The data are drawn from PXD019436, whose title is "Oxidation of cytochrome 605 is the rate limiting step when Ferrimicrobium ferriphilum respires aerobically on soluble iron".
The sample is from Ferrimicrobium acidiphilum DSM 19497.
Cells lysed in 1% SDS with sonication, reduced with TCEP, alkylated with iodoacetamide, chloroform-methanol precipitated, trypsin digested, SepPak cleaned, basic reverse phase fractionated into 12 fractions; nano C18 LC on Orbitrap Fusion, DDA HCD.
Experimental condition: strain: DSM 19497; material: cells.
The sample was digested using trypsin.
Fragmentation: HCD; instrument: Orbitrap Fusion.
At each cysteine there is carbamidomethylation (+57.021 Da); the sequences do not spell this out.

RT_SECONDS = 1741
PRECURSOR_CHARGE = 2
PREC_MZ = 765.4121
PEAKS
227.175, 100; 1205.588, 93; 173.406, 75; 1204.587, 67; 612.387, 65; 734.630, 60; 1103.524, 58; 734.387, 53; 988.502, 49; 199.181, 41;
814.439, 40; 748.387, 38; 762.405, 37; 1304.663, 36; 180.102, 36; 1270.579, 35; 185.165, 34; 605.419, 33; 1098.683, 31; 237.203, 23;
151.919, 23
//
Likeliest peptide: ILVTDSSSDPVAAVR 90%
Mods: none | Theoretical neutral mass: 1528.8097 Da | Precursor mass error: -0.0 ppm | Matched intensity: 50% | Species: Ferrimicrobium acidiphilum | Precursor neutral mass: 1528.810 Da | Specificity: one end was not made by the enzyme | Order not shown by the fragments: S8-D9, P10-R15
Ion assignments:
199.181  a2
227.175  b2
612.387  y6
814.439  y8
988.502  y10
1103.524  y11
1204.587  y12
1205.588  y12 iso1